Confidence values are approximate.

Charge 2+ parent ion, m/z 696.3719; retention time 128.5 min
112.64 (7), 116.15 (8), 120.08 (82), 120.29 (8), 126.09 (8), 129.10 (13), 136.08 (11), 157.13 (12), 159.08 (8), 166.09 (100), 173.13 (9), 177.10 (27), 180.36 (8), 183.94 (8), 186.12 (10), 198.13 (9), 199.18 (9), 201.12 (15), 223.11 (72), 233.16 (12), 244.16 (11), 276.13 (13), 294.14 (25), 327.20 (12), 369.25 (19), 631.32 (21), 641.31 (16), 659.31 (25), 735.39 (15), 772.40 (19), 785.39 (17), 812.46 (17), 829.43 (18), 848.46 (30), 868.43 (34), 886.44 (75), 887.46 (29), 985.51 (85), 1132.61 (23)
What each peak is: 166.09 is y1 +F; 223.11 is y2 +G; 294.14 is y3 +A; 201.12 is b2 +VT; 659.31 is b7; 772.40 is b8 +L; 829.43 is b9 +G; 886.44 is b10 +G; 985.51 is b11 +V; 276.13 is y3-H2O; 641.31 is b7-H2O; 868.43 is b10-H2O; 173.13 is a2; 159.08 is int. TG; 327.20 is int. LGGV; 120.08 is immonium F
Best hit: VTGAGC(cam)LLGGVIAGF
Confidence: very high
Calculated monoisotopic mass: 1390.7279 Da; Intensity explained: 65%; Cleavages seen: 9 of 14; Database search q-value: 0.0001; Taxon: Staphylococcus aureus; Peptide ends: one end was not made by the enzyme

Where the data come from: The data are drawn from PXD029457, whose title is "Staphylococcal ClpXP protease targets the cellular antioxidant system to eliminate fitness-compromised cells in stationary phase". Sample from Staphylococcus aureus. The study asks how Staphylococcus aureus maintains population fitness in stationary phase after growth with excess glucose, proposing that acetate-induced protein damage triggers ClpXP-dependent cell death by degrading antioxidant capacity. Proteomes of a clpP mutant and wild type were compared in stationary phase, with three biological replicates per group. The proteins were cleaved with trypsin. The data come from Orbitrap Fusion Lumos.